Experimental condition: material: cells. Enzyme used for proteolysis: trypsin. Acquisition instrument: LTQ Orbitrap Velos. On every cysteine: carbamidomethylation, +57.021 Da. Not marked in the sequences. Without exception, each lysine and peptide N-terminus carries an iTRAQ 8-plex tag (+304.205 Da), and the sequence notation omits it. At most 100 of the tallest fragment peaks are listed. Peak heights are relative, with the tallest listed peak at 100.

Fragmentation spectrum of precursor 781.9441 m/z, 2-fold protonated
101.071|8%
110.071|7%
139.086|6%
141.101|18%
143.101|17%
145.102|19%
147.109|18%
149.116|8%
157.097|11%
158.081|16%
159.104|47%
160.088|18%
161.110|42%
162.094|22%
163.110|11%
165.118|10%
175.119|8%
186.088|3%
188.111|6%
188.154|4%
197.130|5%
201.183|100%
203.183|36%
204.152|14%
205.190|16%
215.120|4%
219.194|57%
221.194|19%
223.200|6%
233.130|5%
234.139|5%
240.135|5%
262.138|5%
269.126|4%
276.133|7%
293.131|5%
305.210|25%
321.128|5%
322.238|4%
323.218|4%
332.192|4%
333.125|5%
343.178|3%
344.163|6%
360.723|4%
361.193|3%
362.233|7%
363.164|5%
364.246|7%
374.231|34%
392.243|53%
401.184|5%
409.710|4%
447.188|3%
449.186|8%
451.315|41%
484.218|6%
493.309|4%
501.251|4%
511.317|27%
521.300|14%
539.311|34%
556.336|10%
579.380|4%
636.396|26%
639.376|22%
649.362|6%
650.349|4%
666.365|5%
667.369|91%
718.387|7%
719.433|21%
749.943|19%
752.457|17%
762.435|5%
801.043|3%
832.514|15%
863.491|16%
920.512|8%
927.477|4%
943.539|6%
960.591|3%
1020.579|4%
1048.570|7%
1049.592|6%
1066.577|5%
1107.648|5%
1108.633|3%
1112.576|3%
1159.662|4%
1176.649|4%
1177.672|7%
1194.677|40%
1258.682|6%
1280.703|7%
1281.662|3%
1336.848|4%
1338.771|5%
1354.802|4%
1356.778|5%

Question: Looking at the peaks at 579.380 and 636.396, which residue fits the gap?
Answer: The gap amounts to 57.016; the matching residue is glycine (G) at residue mass 57.021.

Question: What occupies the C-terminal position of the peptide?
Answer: Lysine (K)

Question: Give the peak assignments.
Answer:
* 667.369 = b3
* 392.243 = b1
* 451.315 = y1
* 539.311 = b2
* 511.317 = a2
* 636.396 = y3
* 305.210 = intact tag
* 639.376 = a3
* 719.433 = y4-CH4SO
* 749.943 = precursor-CH4SO²⁺
* 863.491 = b5-CH4SO
* 832.514 = y5-CH4SO
* 521.300 = b2-H2O
* 920.512 = b6-CH4SO
* 101.071 = Q immonium
* 1048.570 = b7-CH4SO
* 364.246 = a1
* 649.362 = b3-H2O
* 762.435 = b4-H2O
* 1107.648 = y7-CH4SO
* 579.380 = y2
* 927.477 = b5
* 650.349 = b3-NH3
* 1112.576 = b7

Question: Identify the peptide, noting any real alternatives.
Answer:
* SFQLM[+15.9949]GQK (prob. 99%)

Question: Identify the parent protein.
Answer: Methyltransferase domain-containing protein (PTTT1_LOCUS41495, A0A8J9SFU0), residues 260 to 267.

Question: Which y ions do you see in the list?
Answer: y1, y2 and y3.